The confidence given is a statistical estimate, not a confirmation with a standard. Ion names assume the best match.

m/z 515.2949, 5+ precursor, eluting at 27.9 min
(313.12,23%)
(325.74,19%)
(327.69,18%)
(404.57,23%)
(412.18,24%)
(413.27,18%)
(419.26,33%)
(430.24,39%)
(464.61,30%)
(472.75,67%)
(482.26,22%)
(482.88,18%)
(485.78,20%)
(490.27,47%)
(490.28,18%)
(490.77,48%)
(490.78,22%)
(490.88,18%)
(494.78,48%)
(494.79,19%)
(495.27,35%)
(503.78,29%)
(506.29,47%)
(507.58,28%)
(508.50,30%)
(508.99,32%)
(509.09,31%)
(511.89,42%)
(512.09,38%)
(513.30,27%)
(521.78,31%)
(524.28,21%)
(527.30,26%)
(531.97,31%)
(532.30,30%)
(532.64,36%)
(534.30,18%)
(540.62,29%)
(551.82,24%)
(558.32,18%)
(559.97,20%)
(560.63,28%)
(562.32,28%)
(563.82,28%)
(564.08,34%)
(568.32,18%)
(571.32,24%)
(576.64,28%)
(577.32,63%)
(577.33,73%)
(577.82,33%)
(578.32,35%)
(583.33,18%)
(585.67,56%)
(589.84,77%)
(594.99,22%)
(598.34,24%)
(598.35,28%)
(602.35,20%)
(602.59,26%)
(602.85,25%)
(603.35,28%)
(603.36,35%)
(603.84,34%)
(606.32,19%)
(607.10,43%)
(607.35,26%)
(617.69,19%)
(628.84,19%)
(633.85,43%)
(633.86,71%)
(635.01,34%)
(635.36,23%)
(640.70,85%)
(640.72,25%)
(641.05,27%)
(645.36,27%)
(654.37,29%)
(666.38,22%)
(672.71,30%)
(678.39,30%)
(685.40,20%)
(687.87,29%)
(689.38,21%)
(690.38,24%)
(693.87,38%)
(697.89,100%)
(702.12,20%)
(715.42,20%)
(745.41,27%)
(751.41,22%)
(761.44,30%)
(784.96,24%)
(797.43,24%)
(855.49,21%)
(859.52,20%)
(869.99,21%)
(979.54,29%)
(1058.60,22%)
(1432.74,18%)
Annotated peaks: 577.32 [y9++]; 633.86 [y10++]; 697.89 [y11++]; 531.97 [y13+++]; 672.71 [y17+++]; 715.42 [y18+++]; 654.37 [b6]; 327.69 [b6++]; 751.41 [b7]; 979.54 [b9]; 490.27 [b9++]; 589.84 [b11++]; 559.97 [b15+++]; 678.39 [b18+++]; 568.32 [y9-H2O++]; 689.38 [y11-NH3++]; 645.36 [b12-NH3++]; 511.89 [parent-NH3^5]; 512.09 [parent-NH3^5 isotope]
Possible peptides: {"GSQRKPPLDAKQIEEARKVFKF": 0.90}
Mods: none
Chemical formula: C116H190N34O32
Error: +3.7 ppm
Explained intensity: 24%
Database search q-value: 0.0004
Source protein: Glutathione S-transferase A2 (Gsta2, P10648)
Residues: 201-222

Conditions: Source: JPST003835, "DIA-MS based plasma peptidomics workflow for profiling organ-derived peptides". Species sampled: Mus musculus. The sample: material: liver; extract: endogenous peptide extract. Proteolytic digestion was not part of the sample preparation. Acquisition instrument: timsTOF HT.